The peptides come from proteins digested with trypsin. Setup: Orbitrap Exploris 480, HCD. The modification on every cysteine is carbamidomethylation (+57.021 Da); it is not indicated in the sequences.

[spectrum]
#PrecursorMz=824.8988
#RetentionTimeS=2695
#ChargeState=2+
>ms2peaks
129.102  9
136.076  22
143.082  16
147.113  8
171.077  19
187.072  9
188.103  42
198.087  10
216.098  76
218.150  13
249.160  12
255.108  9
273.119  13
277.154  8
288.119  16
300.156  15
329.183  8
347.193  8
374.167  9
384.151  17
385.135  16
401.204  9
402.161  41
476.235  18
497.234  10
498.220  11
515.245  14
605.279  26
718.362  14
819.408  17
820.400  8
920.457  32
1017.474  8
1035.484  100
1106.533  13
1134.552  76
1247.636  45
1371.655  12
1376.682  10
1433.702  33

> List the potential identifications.
NTGELVDTTIEEEAK (confident)

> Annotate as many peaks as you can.
y1 = 147.11, y2 = 218.15, y3 = 347.19, y4 = 476.24, y5 = 605.28, y6 = 718.36, y7 = 819.41, y8 = 920.46, y9 = 1035.48, y10 = 1134.55, y11 = 1247.64, y12 = 1376.68, y13 = 1433.70, b2 = 216.10, b3 = 273.12, b4 = 402.16, b5 = 515.25, y1-H2O = 129.10, y3-H2O = 329.18, y7-H2O²⁺ = 401.20, y9-H2O = 1017.47, b2-H2O = 198.09, b3-H2O = 255.11, b4-H2O = 384.15, b4-NH3 = 385.14, b5-H2O = 497.23, b5-NH3 = 498.22, a2 = 188.10, a4 = 374.17, int. GE = 187.07, int. TGE = 288.12, int. GEL = 300.16

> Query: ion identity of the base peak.
m/z 1035.484 = y9; the last 9 residues (DTTIEEEAK), charge 1+.

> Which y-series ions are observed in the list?
y1, y2, y3, y4, y5, y6, y7, y8, y9, y10, y11, y12 and y13.

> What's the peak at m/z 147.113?
The m/z 147.113 peak is y1, meaning the last residue (K), charge 1+.